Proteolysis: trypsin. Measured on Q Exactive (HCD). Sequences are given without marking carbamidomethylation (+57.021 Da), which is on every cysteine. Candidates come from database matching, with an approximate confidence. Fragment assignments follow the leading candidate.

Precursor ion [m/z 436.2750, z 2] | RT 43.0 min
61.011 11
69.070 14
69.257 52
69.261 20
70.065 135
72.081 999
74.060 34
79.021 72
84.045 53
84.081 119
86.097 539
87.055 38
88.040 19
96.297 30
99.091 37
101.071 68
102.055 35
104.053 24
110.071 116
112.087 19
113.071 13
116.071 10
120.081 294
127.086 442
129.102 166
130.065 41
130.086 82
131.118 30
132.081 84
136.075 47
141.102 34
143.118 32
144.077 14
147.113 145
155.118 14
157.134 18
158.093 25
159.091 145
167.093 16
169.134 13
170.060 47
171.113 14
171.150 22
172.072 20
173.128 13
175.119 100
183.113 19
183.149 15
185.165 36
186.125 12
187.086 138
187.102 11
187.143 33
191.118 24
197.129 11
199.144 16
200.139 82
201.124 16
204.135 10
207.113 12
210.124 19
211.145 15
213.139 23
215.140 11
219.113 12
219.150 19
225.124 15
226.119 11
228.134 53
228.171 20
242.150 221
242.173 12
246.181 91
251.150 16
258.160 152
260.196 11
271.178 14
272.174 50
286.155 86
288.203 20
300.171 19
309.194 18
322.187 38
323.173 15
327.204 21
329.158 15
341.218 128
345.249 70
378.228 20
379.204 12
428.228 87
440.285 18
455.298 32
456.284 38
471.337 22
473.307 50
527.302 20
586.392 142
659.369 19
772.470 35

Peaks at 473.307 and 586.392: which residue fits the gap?
The gap amounts to 113.085; the matching residue is leucine or isoleucine (L/I) at residue mass 113.084.

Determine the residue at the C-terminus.
That is lysine (K).

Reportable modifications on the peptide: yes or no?
No reportable modification.

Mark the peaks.
72.081 (imm(V)), 86.097 (imm(L/I)), 242.150 (int IQ), 129.102 (y1-H2O), 258.160 (a2), 147.113 (y1), 159.091 (imm(W)), 586.392 (y5), 341.218 (int IQV), 84.081 (imm(K-NH3)), 246.181 (y2), 428.228 (int WIQ), 286.155 (b2), 130.086 (y1-NH3), 200.139 (int QV-CO), 345.249 (y3), 101.071 (imm(Q)), 228.134 (int QV), 84.045 (imm(Q-NH3)), 473.307 (y4), 272.174 (int WI-CO), 456.284 (y4-NH3), 772.470 (y6), 455.298 (y4-H2O), 171.150 (int VV-CO), 327.204 (int QVV), 378.228 (y6-NH3++), 228.171 (y2-H2O), 527.302 (b4), 300.171 (int WI), 440.285 (int IQVV), 199.144 (int VV)

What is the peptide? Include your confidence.
#1 VWIQVVK (prob. 0.99)